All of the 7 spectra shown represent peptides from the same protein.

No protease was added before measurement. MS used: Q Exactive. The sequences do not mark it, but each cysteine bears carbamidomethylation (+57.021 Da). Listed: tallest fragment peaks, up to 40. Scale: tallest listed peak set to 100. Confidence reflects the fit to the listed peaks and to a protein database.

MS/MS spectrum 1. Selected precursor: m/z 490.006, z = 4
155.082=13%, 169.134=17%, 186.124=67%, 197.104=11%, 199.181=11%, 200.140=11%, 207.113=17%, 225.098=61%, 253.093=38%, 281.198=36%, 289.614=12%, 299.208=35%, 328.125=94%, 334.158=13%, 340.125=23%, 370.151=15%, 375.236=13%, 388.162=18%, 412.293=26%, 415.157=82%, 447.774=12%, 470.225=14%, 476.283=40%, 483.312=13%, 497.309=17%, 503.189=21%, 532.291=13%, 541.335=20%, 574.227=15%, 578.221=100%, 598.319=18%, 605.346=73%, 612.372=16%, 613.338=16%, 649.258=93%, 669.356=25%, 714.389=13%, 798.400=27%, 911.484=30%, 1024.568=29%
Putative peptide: GKLLEAKGPVTDVAYSHDG [0.99]
Annotated peaks:
155.08,int. GP
186.12,b2
197.10,int. SH-CO
200.14,int. AK
225.10,int. SH
253.09,int. HD
281.20,b3-H2O
289.61,y5++
299.21,b3
328.13,y3
340.13,int. SHD
370.15,int. YSH-H2O
388.16,int. YSH
412.29,b4
415.16,y4
447.77,b9++
497.31,b10++
503.19,int. YSHD
541.34,b5
578.22,y5
605.35,b12++
612.37,b6
649.26,y6

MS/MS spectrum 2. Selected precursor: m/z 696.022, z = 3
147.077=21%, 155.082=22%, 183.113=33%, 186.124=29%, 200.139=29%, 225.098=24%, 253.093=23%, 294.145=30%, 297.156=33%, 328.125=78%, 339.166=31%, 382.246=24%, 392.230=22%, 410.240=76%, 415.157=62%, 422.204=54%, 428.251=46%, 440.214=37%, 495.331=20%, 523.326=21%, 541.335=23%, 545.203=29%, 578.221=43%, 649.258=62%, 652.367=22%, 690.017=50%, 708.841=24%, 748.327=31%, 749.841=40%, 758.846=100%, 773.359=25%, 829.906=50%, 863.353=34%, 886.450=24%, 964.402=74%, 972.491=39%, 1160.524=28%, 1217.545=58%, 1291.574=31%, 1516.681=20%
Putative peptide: EGKLLEAKGPVTDVAYSHDG [0.99]
Annotated peaks:
155.08,int. GP
186.12,int. GK
200.14,int. AK
225.10,int. SH
253.09,int. HD
297.16,b3-H2O
328.13,y3
382.25,int. KGPV
410.24,b4-H2O
415.16,y4
428.25,b4
523.33,b5-H2O
541.34,b5
578.22,y5
649.26,y6
652.37,b6-H2O
690.02,precursor-H2O+++
708.84,y14++
748.33,y7
773.36,y15++
829.91,y16++
863.35,y8
886.45,y17++
964.40,y9
1160.52,y11
1217.55,y12

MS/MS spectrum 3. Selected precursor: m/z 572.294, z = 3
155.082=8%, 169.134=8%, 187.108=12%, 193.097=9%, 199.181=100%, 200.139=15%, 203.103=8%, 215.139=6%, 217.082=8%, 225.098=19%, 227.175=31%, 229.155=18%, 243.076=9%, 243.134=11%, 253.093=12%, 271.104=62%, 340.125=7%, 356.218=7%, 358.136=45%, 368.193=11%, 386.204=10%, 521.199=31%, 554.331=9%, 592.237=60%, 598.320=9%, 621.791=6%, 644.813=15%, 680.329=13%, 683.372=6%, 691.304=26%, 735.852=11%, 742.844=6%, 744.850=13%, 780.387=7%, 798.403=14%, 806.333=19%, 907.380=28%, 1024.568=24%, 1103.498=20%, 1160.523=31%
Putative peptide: LLEAKGPVTDVAYSHD [0.99]
Annotated peaks:
155.08,int. GP
199.18,a2
200.14,int. AK
215.14,int. LE-CO
217.08,int. TD
225.10,int. SH
227.18,b2
243.13,int. LE
253.09,y2-H2O
271.10,y2
340.13,y3-H2O
356.22,b3
358.14,y3
386.20,int. EAKG
521.20,y4
592.24,y5
644.81,y12++
680.33,y13++
691.30,y6
735.85,y14-H2O++
744.85,y14++
806.33,y7
907.38,y8
1024.57,b10
1103.50,y10
1160.52,y11

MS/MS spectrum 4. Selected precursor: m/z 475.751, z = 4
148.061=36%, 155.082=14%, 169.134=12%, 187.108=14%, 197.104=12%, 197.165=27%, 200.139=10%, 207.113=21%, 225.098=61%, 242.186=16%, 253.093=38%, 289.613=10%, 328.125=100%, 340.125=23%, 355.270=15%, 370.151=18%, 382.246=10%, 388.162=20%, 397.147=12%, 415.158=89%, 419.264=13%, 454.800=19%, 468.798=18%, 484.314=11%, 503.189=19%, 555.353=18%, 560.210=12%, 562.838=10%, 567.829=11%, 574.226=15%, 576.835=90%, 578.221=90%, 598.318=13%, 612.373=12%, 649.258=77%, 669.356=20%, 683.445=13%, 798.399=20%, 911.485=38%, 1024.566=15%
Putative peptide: KLLEAKGPVTDVAYSHDG [0.99]
Annotated peaks:
155.08,int. GP
169.13,b3-H2O++
197.10,int. SH-CO
200.14,int. AK
225.10,int. SH
242.19,b2
253.09,int. HD
289.61,y5++
328.13,y3
340.13,int. SHD
355.27,b3
370.15,int. YSH-H2O
382.25,int. KGPV
388.16,int. YSH
397.15,y4-H2O
415.16,y4
419.26,b8++
468.80,b9++
484.31,b4
503.19,int. YSHD
555.35,b5
560.21,y5-H2O
567.83,b11-H2O++
576.84,b11++
578.22,y5
649.26,y6
683.45,b6

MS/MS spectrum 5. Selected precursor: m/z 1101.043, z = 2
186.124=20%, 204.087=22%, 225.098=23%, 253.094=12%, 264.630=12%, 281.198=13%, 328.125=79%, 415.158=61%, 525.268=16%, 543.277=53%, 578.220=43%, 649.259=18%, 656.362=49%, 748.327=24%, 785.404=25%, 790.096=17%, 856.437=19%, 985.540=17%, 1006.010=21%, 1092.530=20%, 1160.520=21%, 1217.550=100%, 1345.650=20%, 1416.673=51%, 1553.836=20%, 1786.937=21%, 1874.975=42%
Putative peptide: DEGKLLEAKGPVTDVAYSHDG [0.99]
Annotated peaks:
186.12,int. GK
225.10,int. SH
253.09,int. HD
328.13,y3
415.16,y4
525.27,b5-H2O
543.28,b5
578.22,y5
649.26,y6
656.36,b6
748.33,y7
785.40,b7
856.44,b8
1006.01,b19++
1092.53,precursor-NH3++
1160.52,y11
1217.55,y12
1345.65,y13
1416.67,y14
1786.94,b17

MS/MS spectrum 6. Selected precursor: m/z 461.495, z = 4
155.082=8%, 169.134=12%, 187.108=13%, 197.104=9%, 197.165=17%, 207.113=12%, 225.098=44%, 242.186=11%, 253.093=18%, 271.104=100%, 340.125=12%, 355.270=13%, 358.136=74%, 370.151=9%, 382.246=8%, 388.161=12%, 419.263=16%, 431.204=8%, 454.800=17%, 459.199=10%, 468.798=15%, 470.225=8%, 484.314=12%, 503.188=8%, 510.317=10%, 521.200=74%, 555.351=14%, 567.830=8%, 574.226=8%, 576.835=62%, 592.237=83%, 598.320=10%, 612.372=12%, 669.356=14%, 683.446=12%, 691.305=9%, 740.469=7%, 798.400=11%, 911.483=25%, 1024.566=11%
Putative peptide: KLLEAKGPVTDVAYSHD [0.99]
Annotated peaks:
155.08,int. GP
169.13,b3-H2O++
197.10,int. SH-CO
225.10,int. SH
242.19,b2
253.09,y2-H2O
271.10,y2
340.13,y3-H2O
355.27,b3
358.14,y3
370.15,int. YSH-H2O
382.25,int. KGPV
388.16,int. YSH
419.26,b8++
459.20,int. AYSH
468.80,b9++
484.31,b4
503.19,y4-H2O
510.32,b10-H2O++
521.20,y4
555.35,b5
567.83,b11-H2O++
574.23,y5-H2O
576.84,b11++
592.24,y5
683.45,b6
691.31,y6
740.47,b7

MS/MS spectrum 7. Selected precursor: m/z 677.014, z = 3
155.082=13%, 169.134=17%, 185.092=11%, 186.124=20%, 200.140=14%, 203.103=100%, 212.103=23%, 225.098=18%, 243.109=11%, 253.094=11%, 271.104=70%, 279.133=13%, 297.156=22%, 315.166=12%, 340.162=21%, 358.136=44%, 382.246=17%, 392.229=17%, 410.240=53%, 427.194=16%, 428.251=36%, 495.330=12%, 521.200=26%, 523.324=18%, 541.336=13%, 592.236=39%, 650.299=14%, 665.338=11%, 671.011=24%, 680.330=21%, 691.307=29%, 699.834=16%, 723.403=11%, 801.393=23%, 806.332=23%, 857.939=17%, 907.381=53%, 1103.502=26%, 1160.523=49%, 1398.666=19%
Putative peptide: EGKLLEAKGPVTDVAYSHD [0.99]
Annotated peaks:
155.08,int. GP
186.12,int. GK
200.14,int. AK
225.10,int. SH
253.09,y2-H2O
271.10,y2
297.16,b3-H2O
315.17,b3
358.14,y3
382.25,int. KGPV
410.24,b4-H2O
428.25,b4
521.20,y4
523.32,b5-H2O
541.34,b5
592.24,y5
671.01,precursor-H2O+++
680.33,y13++
691.31,y6
723.40,b7-H2O
801.39,y15++
806.33,y7
857.94,y16++
907.38,y8
1103.50,y10
1160.52,y11

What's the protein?
WD repeat-containing protein 1 (Wdr1, O88342, Mus musculus).

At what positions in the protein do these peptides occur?
DEGKLLEAKGPVTDVAYSHDG (481-501), EGKLLEAKGPVTDVAYSHD (482-500), EGKLLEAKGPVTDVAYSHDG (482-501), GKLLEAKGPVTDVAYSHDG (483-501), KLLEAKGPVTDVAYSHD (484-500), KLLEAKGPVTDVAYSHDG (484-501), LLEAKGPVTDVAYSHD (485-500).

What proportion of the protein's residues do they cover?
Sequence coverage: 21/606 residues, 3%.